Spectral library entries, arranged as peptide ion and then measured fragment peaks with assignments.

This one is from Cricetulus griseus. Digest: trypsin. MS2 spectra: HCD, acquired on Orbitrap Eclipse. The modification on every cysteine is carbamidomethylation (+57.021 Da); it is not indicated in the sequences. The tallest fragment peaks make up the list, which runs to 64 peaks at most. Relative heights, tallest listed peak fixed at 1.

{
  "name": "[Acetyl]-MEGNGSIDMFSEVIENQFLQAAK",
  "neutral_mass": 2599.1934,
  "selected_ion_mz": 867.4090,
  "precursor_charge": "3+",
  "moz": [165.278,174.059,175.120,181.624,185.016,218.150,231.061,259.093,265.453,277.061,289.188,302.116,303.102,309.954,321.229,360.104,376.272,416.692,417.247,459.173,530.332,531.188,677.403,713.293,720.499,805.458,919.501,947.474,1032.521,1048.546,1049.550,1062.497,1161.620,1260.692,1261.701,1276.588,1476.767,1477.769,1624.848],
  "ab": [0.05,0.26,0.08,1.00,0.06,0.10,0.09,0.06,0.06,0.05,0.19,0.07,0.12,0.07,0.06,0.31,0.06,0.06,0.17,0.08,0.19,0.14,0.14,0.12,0.07,0.10,0.24,0.11,0.08,0.29,0.32,0.28,0.34,0.08,0.11,0.26,0.11,0.13,0.09],
  "label": ["","b1","","","","y2","","","","","y3","","b2","","","","","","y4","","y5","b5","y6","b7-H2O","","y7","y8","","","y9","y9 isotope","","y10","y11","y11 isotope","","y13","y13 isotope",""]
}
Chance of being right: 99%

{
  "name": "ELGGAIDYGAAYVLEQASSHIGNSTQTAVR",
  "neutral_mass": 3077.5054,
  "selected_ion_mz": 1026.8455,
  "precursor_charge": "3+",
  "moz": [175.119,186.088,197.129,215.139,225.124,243.134,254.151,271.177,282.146,299.172,311.172,315.131,339.167,357.178,368.230,382.210,400.221,410.205,414.200,428.215,446.273,459.192,478.195,495.294,513.305,523.289,541.300,638.316,641.259,656.327,739.485,740.327,762.412,778.894,843.417,853.413,899.959,933.478,949.493,1031.025,1046.562,1066.543,1102.062,1122.065,1130.573,1183.621,1203.588,1212.105,1260.613,1261.111,1269.618,1271.655,1326.160,1357.685,1361.679,1390.188,1408.660,1418.701,1419.202,1428.722,1556.781,1605.760,1685.824,1798.908],
  "ab": [0.15,0.07,0.07,0.29,0.13,0.09,0.07,0.11,0.10,0.12,0.07,0.09,0.45,0.07,0.06,0.18,0.17,0.58,0.08,0.33,0.05,0.05,0.05,0.07,0.10,0.15,0.09,0.09,0.06,0.07,0.28,0.07,0.06,0.06,0.10,0.05,0.21,0.52,0.22,0.31,0.21,0.38,0.20,0.07,0.80,0.18,0.08,0.55,0.06,0.14,1.00,0.08,0.44,0.22,0.08,0.07,0.06,0.19,0.37,0.18,0.14,0.06,0.13,0.13],
  "label": ["y1","internal GGA","","a2","b2-H2O","b2","","","b3-H2O","internal LGGA","","","b4-H2O","b4","","","a5","b5-H2O","","b5","y4","","","","a6","b6-H2O","b6","b7-H2O","","b7","","","y7","y15 2+","y16 2+","","y17 2+","y9","y18 2+","y19 2+","y10","y20 2+","y21 2+","y22-NH3 2+","y22 2+","y11","y23-NH3 2+","y23 2+","y24-H2O 2+","y24-NH3 2+","y24 2+","","y25 2+","y13","y26 2+","y27 2+","","y28 2+","y28 2+ isotope","y14","y15","","y16","y17"]
}
Chance of being right: 99%